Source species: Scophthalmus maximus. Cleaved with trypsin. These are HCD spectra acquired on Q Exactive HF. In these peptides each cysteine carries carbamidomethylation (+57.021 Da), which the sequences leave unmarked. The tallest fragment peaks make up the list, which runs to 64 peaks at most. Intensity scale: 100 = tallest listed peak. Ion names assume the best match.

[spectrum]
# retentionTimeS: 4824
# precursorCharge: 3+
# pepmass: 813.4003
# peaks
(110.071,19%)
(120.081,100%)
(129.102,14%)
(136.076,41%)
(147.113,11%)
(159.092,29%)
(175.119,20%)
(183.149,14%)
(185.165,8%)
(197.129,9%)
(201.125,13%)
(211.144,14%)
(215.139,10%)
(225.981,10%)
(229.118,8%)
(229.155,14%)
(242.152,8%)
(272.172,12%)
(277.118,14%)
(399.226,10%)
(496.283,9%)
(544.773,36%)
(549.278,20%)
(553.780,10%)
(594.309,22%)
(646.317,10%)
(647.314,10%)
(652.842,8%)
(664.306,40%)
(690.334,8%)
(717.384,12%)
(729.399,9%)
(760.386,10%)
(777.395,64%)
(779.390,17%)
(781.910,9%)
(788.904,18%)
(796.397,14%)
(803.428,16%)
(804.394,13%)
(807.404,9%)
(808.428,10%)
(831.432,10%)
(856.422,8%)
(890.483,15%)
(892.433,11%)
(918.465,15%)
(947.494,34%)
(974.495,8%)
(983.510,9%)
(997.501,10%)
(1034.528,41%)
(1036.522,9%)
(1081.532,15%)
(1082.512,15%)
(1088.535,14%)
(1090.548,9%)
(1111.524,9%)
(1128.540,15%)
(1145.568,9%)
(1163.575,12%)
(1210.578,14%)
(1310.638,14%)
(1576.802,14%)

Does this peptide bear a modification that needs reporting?
No reportable modification.

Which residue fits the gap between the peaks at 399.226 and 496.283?
The distance between the peaks is 97.057, which fits the residue mass of proline (P), 97.053.

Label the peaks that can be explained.
| m/z | ion |
|---|---|
| 175.12 | y1 |
| 549.28 | y4 |
| 664.31 | y5 |
| 777.40 | y6 |
| 890.48 | y7 |
| 947.49 | y8 |
| 1034.53 | y9 |
| 1163.58 | y10 |
| 1310.64 | y11 |
| 211.14 | b2 |
| 399.23 | b4 |
| 496.28 | b5 |
| 796.40 | b7 |
| 1128.54 | b10 |
| 1145.57 | y10-H2O |
| 647.31 | y11-NH3++ |
| 1111.52 | b10-NH3 |
| 183.15 | a2 |
| 807.40 | precursor-H2O+++ |
| 201.13 | int. IS |
| 229.12 | int. LD |
| 277.12 | int. FE |
| 120.08 | immonium F |
| 159.09 | immonium W |

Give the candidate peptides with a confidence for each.
PISTPWNFGQFESGILDTCLR
Reliability: 0.99